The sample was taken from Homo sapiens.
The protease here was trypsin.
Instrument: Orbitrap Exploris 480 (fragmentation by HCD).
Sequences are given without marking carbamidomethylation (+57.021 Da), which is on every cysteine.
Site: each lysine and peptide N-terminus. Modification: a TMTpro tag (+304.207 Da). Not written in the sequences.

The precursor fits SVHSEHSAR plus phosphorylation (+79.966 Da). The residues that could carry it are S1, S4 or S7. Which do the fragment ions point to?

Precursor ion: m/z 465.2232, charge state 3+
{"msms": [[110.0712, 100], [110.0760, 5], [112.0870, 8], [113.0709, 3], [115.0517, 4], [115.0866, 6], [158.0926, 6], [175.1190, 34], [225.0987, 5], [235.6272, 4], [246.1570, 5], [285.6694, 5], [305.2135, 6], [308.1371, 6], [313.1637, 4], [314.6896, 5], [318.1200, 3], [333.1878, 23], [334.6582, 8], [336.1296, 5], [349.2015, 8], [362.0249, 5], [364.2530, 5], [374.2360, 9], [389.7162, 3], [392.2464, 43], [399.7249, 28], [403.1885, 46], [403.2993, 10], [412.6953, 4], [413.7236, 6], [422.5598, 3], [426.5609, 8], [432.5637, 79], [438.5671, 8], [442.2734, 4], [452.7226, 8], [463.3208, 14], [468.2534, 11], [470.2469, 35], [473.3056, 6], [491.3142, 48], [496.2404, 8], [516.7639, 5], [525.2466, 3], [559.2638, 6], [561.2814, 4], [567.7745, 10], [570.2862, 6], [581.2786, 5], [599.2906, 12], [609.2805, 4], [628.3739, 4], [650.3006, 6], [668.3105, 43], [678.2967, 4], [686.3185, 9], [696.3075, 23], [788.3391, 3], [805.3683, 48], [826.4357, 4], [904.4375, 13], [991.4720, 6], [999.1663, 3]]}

On the basis of b3^2+ at 314.6896, b1 at 392.2464 and b2 at 491.3142, the site that fits is S4, not S1. ion(s): y3 at 333.1878, y4 at 470.2469 and y5 at 599.2906 | fits: S4 | does not fit: S7. The modification lies on S4, hence SVHS(+79.97)EHSAR.

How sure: 99%
Assigned peaks:
* 175.1190 = y1
* 246.1570 = y2
* 333.1878 = y3
* 470.2469 = y4
* 235.6272 = y4^2+
* 599.2906 = y5
* 392.2464 = b1
* 491.3142 = b2
* 628.3739 = b3
* 314.6896 = b3^2+
* 158.0926 = y1-NH3
* 581.2786 = y5-H2O
* 668.3105 = y6-H3PO4
* 334.6582 = y6-H3PO4^2+
* 805.3683 = y7-H3PO4
* 403.1885 = y7-H3PO4^2+
* 904.4375 = y8-H3PO4
* 452.7226 = y8-H3PO4^2+
* 473.3056 = b2-H2O
* 349.2015 = b4-H3PO4^2+
* 826.4357 = b5-H3PO4
* 413.7236 = b5-H3PO4^2+
* 561.2814 = b8-H3PO4^2+
* 364.2530 = a1
* 463.3208 = a2
* 432.5637 = precursor-H3PO4^3+
* 225.0987 = HS internal
* 110.0712 = Imm-H
* 112.0870 = Imm-R-NH3
* 305.2135 = intact tag